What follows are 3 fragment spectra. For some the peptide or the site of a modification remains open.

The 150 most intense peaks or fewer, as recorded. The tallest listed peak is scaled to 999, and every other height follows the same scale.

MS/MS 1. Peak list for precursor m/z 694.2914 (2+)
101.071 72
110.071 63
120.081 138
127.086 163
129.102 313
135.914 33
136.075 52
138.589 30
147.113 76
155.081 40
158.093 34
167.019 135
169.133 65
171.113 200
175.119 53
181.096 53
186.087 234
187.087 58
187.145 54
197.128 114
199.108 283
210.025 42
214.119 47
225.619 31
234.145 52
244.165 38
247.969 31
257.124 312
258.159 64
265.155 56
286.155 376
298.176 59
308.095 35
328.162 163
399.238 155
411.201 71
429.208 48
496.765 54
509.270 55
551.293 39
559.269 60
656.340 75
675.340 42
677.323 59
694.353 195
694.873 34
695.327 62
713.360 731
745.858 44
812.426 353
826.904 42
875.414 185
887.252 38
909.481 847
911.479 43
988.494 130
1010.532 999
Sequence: unidentified

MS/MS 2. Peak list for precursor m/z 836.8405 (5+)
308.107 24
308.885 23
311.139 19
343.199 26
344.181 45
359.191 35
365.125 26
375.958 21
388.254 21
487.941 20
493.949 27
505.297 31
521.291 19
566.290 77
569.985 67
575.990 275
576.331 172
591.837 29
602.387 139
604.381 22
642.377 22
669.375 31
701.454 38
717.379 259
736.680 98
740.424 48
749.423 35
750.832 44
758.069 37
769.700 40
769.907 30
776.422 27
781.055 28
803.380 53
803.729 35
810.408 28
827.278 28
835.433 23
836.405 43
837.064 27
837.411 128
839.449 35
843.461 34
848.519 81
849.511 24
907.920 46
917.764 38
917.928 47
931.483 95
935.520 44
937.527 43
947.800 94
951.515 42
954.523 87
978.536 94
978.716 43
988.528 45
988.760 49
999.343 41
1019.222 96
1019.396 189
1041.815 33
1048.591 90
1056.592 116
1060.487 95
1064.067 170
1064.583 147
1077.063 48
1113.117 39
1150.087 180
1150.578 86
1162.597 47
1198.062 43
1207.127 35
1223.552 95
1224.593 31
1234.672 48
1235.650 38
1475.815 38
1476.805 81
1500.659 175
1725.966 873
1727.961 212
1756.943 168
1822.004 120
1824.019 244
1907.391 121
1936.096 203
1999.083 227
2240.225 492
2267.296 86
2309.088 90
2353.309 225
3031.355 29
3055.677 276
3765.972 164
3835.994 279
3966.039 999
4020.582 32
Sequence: TLEAGLIPFRDFASLHLFALQLLINYYNNDPDTKEK
Conf.: 90%
Source protein: Uncharacterized protein (NEMVEDRAFT_v1g247512, A7SUN8) | Protein's organism: Nematostella vectensis
Marked peaks: 3966.039 [y34+]; 717.379 [y6+]; 1150.087 [y19++]; 1500.659 [y12+]; 3765.972 [y32+]; 1060.487 [y9+]; 1223.552 [y10+]; 1150.578 [y19++ 13C]; 344.181 [b3+]; 750.832 [y12++]; 359.191 [y6++]; 505.297 [y4+]

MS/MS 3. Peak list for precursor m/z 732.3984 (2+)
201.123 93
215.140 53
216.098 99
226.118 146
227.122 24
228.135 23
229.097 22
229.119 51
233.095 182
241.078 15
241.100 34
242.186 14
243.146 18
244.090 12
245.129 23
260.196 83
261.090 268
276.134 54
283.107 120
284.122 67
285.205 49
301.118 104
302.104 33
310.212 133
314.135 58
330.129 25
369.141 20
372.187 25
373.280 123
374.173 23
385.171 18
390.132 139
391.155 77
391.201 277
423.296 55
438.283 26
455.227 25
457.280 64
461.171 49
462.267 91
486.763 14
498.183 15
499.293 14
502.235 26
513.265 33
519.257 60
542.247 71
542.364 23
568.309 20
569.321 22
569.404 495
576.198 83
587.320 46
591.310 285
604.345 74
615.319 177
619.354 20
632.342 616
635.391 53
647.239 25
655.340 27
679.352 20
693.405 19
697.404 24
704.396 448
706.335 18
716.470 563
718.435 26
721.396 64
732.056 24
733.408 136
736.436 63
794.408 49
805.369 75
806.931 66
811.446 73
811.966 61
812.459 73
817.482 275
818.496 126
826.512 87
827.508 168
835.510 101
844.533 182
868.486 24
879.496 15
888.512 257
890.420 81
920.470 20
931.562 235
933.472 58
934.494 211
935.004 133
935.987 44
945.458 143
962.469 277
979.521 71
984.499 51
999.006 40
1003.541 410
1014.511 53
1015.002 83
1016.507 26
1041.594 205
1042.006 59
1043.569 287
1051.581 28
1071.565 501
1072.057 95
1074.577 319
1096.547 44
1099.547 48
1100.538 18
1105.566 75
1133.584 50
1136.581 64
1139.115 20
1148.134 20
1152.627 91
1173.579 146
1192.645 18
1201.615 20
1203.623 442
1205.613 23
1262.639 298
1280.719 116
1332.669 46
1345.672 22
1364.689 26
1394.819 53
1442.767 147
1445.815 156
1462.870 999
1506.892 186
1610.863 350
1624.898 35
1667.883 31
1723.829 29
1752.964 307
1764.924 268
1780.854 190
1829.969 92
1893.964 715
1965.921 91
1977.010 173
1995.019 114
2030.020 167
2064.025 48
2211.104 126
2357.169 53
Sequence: no peptide assigned

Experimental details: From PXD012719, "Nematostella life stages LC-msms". The sample was prepared from Nematostella vectensis. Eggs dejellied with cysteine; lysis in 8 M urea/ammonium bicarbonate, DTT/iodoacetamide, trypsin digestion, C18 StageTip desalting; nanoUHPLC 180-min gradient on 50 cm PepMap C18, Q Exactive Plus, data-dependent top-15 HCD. The digest was prepared with trypsin. The peak lists were processed by MaxQuant, which moves fragments of known charge to their 1+ m/z.